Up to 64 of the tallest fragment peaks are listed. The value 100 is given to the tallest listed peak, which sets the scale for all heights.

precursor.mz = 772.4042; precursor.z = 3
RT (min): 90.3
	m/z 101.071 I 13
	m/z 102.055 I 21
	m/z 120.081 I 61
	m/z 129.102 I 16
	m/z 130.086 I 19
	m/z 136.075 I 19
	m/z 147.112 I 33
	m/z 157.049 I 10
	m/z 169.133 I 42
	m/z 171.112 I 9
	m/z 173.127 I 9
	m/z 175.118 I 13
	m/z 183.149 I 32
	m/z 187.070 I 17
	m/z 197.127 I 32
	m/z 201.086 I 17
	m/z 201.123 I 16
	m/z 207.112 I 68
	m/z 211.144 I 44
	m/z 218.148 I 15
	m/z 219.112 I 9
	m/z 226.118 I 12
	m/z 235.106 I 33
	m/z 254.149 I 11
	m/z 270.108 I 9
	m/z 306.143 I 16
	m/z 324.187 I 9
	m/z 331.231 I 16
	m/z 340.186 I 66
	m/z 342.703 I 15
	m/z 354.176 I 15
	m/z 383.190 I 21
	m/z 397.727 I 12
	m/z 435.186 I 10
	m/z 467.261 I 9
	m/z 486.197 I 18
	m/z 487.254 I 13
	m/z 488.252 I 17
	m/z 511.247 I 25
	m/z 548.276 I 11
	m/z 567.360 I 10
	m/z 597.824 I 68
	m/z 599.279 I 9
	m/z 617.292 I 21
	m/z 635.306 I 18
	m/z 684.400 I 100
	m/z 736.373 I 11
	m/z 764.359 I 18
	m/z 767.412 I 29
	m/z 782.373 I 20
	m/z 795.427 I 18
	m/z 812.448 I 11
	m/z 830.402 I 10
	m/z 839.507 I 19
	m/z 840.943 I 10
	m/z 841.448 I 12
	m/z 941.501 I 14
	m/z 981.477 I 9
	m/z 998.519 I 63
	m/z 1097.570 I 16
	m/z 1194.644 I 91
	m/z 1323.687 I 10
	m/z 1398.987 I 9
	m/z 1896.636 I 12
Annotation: 101.071 Imm-Q, 102.055 Imm-E, 120.081 Imm-F, 129.102 y1-H2O, 130.086 y1-NH3, 147.112 y1, 169.133 internal PV-CO, 183.149 internal PL-CO, 187.070 internal GE, 197.127 internal PV, 201.086 internal AE, 201.123 y2-NH3, 207.112 a2, 211.144 internal PL, 218.148 y2, 219.112 internal FA, 226.118 internal QP, 235.106 b2, 254.149 internal PVG, 306.143 b3, 331.231 y3, 340.186 internal PLE, 342.703 y6^2+, 354.176 internal QPQ, 383.190 internal EPVG, 435.186 b4, 467.261 internal PQQL, 487.254 internal FPLE, 511.247 internal PVGEQ, 597.824 y11^2+, 617.292 b6-H2O, 635.306 b6, 684.400 y6, 764.359 b7-H2O, 767.412 y14^2+, 782.373 b7, 795.427 y7-NH3, 812.448 y7, 840.943 y15^2+, 841.448 y15^2+ M+1, 941.501 y8, 998.519 y9, 1194.644 y11, 1323.687 y12
Interpretation: SFAESLFPLEPVGEQPQQLAK
Estimated probability: 99%
Mods: none
Molecular formula: C106H163N25O33
Calculated monoisotopic mass: 2314.1845 Da
Mass error: +2.7 ppm
Explained intensity: 84%
Backbone bonds with an ion: 14 of 20
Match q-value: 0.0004
Precursor neutral mass: 2314.191 Da
Order not shown by the fragments: S1-F2, S5-L6, P8-L9, P11-V12, P16-Q18

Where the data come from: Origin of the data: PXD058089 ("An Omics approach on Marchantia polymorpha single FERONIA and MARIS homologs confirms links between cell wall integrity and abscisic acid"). Organism of origin: Marchantia polymorpha. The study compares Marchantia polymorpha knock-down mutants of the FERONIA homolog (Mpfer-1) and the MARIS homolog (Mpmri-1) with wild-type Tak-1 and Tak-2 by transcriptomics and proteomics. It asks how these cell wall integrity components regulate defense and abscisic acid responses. Sample details: run type: fraction series; material: thallus with rhizoids; pooled conditions: Tak-1, Tak-2, Mpfer-1, Mpmri-1; extract: strong cation exchange fractionation; fraction: SCX fraction 5. Digestion: trypsin. Data were collected with HCD fragmentation on Q Exactive Plus.